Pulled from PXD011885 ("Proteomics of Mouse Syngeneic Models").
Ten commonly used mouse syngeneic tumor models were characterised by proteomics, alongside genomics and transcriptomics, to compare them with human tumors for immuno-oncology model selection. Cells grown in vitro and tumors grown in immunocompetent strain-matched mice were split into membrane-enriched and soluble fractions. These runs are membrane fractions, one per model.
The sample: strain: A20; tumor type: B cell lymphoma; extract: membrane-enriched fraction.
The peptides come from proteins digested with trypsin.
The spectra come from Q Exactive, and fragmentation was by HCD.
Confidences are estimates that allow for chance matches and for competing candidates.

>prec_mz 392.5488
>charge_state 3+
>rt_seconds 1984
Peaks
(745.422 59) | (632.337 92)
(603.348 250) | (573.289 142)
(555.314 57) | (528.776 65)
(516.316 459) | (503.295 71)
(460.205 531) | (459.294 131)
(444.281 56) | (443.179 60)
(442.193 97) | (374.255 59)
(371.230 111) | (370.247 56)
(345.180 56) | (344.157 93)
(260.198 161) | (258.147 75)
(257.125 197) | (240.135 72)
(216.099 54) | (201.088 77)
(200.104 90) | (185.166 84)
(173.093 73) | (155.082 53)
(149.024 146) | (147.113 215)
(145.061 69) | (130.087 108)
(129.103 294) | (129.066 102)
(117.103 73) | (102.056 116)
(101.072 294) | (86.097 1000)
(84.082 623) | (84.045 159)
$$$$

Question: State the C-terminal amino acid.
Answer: It is lysine (K).

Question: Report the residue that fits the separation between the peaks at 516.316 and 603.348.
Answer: A gap of 87.032 fits serine (S), residue mass 87.032.

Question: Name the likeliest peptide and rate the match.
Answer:
  KESDLSGAQIK: 99%

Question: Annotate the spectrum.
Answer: 86.097 [immonium L/I], 84.082 [immonium K-NH3], 460.205 [b4], 516.316 [y5], 129.103 [y1-H2O], 101.072 [immonium Q], 603.348 [y6], 147.113 [y1], 257.125 [internal GAQ], 260.198 [y2], 84.045 [immonium E-H2O], 573.289 [b5], 459.294 [y4], 102.056 [immonium E], 371.230 [y3-NH3], 130.087 [y1-NH3], 129.066 [internal GA], 442.193 [b4-H2O], 344.157 [internal SGAQ], 200.104 [internal AQ], 258.147 [b2], 173.093 [b3++], 240.135 [b2-H2O], 145.061 [internal SG], 443.179 [b4-NH3], 345.180 [b3], 370.247 [y3-H2O], 216.099 [internal SGA]